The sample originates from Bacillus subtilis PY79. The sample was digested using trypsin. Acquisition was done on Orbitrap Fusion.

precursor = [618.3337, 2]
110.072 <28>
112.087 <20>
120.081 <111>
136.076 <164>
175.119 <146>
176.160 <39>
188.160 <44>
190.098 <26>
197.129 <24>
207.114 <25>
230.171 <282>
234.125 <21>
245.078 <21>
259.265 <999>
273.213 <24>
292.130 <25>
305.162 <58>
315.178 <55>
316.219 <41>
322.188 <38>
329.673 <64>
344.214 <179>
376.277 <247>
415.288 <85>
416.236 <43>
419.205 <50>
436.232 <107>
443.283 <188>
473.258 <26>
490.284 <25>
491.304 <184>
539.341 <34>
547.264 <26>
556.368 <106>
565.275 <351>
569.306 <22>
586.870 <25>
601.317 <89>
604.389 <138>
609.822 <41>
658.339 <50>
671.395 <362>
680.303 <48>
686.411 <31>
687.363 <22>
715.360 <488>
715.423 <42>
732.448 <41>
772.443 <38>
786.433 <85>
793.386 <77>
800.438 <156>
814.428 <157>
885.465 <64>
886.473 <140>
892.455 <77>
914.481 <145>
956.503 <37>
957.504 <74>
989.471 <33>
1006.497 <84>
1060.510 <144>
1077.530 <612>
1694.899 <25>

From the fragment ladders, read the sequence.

The precursor ion at m/z 618.3337 carries charge 2+, so its neutral mass is 1234.653 Da.

y series | from C-terminus | start H2O + H+ (19.018):
y1 175.119: +156.101 = R
y2 322.188: +147.069 = F
y3 436.232: +114.044 = N
y4 565.275: +129.043 = E
y5 680.303: +115.028 = D
y6 793.386: +113.083 = L/I
y7 892.455: +99.069 = V
From: last y ion; to: whole peptide (MH+); difference: 343.21 = N with the terminal +229.16

b series, reading in from the N-terminus, initial value a proton (1.007):
b1 344.214: +343.207 = N with the terminal +229.16
b2 443.283: +99.069 = V
b3 556.368: +113.085 = L/I
b4 671.395: +115.027 = D
b5 800.438: +129.043 = E
b6 914.481: +114.043 = N
Going from the last b ion to the whole peptide (MH+ minus water): 303.17 = possibly F + R (order not shown)

Answer: the peptide is (tmt)-NVLDENFR, with calculated mass 1234.651 Da. The ladders do not distinguish L from I.

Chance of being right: 0.99
Annotated peaks:
| m/z | ion |
|---|---|
| 671.395 | b_4 |
| 565.275 | y_4 |
| 230.171 | intact tag |
| 443.283 | b_2 |
| 344.214 | b_1 |
| 800.438 | b_5 |
| 175.119 | y_1 |
| 914.481 | b_6 |
| 120.081 | Imm-F |
| 436.232 | y_3 |
| 556.368 | b_3 |
| 415.288 | a_2 |
| 793.386 | y_6 |
| 892.455 | y_7 |
| 305.162 | y_2-17 |
| 419.205 | y_3-17 |
| 680.303 | y_5 |
| 316.219 | a_1 |
| 609.822 | precursor-17^2 |
| 772.443 | a_5 |
| 322.188 | y_2 |
| 539.341 | b_3-17 |
| 547.264 | y_4-18 |
| 112.087 | Imm-R-17 |
Likely interfering peptide: (tmt)-ADGQGGVAAYQIDK(tmt), 3+, precursor 617.67. Ions: y_1 376.277, b_2 416.236, b_3 473.258, y_2 491.304, b_4 601.317, y_3 604.389, b_5 658.339, b_6 715.360, y_4 732.448, b_7 814.428, b_8 885.465, b_9 956.503